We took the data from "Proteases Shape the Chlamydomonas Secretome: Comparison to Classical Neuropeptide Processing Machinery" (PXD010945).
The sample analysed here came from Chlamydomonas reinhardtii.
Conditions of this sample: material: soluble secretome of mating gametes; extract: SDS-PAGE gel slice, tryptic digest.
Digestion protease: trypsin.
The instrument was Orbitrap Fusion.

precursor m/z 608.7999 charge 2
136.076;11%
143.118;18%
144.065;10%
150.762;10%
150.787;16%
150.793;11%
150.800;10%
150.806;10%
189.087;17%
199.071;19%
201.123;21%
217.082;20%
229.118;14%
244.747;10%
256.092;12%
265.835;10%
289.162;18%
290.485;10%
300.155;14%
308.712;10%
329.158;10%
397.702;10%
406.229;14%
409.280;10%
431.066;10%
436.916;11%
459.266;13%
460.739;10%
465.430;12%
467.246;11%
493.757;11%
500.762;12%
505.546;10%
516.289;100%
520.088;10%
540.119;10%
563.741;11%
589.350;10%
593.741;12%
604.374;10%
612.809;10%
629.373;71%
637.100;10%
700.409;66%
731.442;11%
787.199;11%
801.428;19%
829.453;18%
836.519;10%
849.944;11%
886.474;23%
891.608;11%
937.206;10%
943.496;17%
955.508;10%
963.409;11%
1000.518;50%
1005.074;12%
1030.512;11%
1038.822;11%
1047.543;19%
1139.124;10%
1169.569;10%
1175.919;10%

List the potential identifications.
DTGGGEALGGLGGR
Confidence: 0.99

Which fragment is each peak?
189.087 is a2, 199.071 is b2-H2O, 217.082 is b2, 256.092 is b3-H2O, 289.162 is y3, 406.229 is y9-H2O²⁺, 459.266 is y5, 500.762 is y12²⁺, 516.289 is y6, 629.373 is y7, 700.409 is y8, 829.453 is y9, 886.474 is y10, 943.496 is y11, 1000.518 is y12

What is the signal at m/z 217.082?
At m/z 217.082: b2, corresponding to the first 2 residues (DT), charge 1+.